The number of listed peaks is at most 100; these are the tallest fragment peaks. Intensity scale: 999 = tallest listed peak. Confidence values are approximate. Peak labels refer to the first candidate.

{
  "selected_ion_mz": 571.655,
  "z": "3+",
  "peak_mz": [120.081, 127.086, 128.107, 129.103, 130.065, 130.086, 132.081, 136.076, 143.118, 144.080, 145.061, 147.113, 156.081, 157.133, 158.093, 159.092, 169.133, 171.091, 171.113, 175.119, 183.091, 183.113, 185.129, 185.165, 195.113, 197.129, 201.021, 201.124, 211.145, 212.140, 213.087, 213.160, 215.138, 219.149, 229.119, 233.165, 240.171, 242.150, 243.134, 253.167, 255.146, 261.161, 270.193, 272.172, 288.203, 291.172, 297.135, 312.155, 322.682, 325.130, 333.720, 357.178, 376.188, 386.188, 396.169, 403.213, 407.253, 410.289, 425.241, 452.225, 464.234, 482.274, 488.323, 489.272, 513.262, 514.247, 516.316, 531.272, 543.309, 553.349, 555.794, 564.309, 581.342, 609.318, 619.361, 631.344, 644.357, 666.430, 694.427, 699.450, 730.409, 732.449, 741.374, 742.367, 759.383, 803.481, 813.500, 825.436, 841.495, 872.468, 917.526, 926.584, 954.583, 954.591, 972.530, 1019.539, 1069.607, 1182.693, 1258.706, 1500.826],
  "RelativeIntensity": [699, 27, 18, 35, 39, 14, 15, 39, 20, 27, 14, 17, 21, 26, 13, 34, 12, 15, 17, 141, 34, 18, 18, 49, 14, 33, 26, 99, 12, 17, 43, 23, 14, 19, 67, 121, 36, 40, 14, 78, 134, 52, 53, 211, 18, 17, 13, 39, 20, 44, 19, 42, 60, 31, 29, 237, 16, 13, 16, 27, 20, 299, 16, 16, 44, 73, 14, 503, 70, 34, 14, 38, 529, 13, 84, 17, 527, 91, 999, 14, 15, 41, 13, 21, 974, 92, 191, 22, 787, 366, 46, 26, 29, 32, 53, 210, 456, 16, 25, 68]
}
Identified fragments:
- 175.119: y1 +R
- 272.172: y2 +P
- 403.213: y3 +M
- 531.272: y4 +Q
- 644.357: y5 +I
- 322.682: y5^2
- 759.383: y6 +D
- 872.468: y7 +L
- 1019.539: y8 +F
- 270.193: b2 +LR
- 482.274: b4 +PD
- 581.342: b5 +V
- 291.172: b5^2
- 694.427: b6 +L
- 841.495: b7 +F
- 954.583: b8 +L
- 1069.607: b9 +D
- 1182.693: b10 +I
- 158.093: y1-17
- 255.146: y2-17
- 386.188: y3-17
- 513.262: y4-18
- 514.247: y4-17
- 741.374: y6-18
- 253.167: b2-17
- 127.086: b2-17^2
- 553.349: a5
- 666.430: a6
- 813.500: a7
- 926.584: a8
- 185.165: int. VL-28
- 201.124: int. LD-28
- 213.087: int. PD
- 213.160: int. VL
- 229.119: int. LD
- 233.165: int. LF-28
- 242.150: int. IQ
- 261.161: int. LF
- 312.155: int. PDV
- 357.178: int. DIQ
- 376.188: int. FLD
- 425.241: int. PDVL
- 489.272: int. LFLD
- 120.081: immonium F
Match: LRPDVLFLDIQMPR
Confidence: confident
Close rivals: none close
Modified residues: none; Theoretical neutral mass: 1711.9443 Da; Intensity explained: 85%; Bonds covered: 11 of 13; Precursor neutral mass: 1711.943 Da; Order not shown by the fragments: L1-R2, P3-D4

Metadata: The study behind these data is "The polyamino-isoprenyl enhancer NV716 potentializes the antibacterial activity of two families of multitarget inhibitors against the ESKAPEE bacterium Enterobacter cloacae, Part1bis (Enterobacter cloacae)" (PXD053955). Biological source: Enterobacter cloacae. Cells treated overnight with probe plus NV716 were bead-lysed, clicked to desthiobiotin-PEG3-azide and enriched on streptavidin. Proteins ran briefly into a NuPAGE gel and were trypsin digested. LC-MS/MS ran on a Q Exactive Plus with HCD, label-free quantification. Conditions of this sample: strain: ATCC 23355; material: cell lysate; extract: streptavidin enrichment of click-labelled proteins. Cleavage enzyme: trypsin. The instrument in this experiment was Q Exactive Plus. Where isotope peaks gave a fragment's charge, it was converted to its singly charged m/z.